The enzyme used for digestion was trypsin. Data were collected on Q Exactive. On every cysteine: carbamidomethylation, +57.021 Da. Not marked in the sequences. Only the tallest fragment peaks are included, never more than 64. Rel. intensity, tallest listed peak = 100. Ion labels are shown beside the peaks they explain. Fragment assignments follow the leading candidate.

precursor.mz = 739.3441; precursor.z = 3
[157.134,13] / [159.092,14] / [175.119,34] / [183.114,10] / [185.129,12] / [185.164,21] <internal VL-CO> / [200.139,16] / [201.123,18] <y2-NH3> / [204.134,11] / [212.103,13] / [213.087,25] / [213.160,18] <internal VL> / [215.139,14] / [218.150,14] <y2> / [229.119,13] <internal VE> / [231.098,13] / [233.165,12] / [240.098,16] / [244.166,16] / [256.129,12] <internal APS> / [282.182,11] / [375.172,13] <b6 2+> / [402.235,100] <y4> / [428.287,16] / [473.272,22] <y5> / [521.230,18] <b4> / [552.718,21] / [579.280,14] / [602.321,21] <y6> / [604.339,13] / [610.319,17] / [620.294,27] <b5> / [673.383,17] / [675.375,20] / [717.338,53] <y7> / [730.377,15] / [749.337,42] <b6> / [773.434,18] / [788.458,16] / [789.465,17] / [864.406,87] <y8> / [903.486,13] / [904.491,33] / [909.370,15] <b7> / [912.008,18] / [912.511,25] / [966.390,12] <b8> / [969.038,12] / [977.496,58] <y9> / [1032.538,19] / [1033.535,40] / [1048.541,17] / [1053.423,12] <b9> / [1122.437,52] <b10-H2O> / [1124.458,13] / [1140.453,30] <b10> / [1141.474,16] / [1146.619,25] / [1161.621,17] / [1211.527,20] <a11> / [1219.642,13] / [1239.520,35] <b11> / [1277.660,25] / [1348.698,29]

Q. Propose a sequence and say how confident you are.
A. RGFCVECGSSVLFDEAPSAK
Assignment confidence: 99%
Likely co-fragmented peptide: KAMLEDIATLTGGR (2+), giving y1 175.119, b2 200.139, y6 604.339, y7 675.375, y8 788.458, y9 903.486